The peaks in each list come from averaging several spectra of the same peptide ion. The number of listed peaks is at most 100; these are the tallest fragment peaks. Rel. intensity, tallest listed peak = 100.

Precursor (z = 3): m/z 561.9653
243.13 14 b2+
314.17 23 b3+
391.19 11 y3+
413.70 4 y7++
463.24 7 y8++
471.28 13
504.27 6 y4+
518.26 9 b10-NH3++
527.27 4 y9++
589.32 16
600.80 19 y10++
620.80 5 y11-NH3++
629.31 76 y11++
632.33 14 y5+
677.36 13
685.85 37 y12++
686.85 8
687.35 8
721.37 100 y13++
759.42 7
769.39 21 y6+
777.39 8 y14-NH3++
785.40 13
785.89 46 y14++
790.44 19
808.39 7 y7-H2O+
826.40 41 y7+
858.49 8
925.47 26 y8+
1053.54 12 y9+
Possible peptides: {"IEAIGFQVGHQLSER": "almost certain"}
Matched intensity: 82%; Bonds covered: 12 of 14; Stretches of unproven order: S13-R15

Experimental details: Organism(s): Zea mays. Fragmentation used: CID.